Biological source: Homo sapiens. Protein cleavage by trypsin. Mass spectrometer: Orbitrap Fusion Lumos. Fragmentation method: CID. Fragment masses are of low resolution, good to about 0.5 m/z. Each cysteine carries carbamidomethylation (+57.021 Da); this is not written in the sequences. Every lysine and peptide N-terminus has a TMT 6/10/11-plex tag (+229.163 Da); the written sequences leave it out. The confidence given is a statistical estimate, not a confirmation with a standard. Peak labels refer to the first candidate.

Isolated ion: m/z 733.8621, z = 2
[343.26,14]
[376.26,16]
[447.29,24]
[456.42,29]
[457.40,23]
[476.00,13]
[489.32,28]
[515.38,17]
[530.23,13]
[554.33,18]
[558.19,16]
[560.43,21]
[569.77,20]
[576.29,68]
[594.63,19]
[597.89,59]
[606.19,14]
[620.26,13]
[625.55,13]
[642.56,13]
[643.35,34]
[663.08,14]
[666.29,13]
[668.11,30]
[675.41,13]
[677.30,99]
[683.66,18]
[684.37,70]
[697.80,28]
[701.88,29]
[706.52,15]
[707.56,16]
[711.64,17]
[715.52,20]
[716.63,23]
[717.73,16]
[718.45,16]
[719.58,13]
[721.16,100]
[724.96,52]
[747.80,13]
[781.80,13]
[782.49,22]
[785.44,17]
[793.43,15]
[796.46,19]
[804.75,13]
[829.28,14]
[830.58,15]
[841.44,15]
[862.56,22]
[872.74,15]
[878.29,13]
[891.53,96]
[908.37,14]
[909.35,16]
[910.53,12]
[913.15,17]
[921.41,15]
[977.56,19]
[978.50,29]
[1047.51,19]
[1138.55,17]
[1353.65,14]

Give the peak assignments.
* 489.32 = y(3)
* 576.29 = y(4)
* 796.46 = y(6)
* 909.35 = y(7)
* 343.26 = b(1)
* 891.53 = b(6)
* 978.50 = b(7)
* 1138.55 = b(8)
* 558.19 = y(4)-H2O or b(3)
* 724.96 = p-H2O^2

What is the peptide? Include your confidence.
{"ISQLGYSCFY": "98%"}

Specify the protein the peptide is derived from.
Probable ATP-dependent RNA helicase DDX6 (DDX6, P26196), residues 354 to 363.

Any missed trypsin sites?
Zero.

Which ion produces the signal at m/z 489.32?
m/z: 489.32 | Ion: y(3) | Description: the last 3 residues (CFY), charge 1+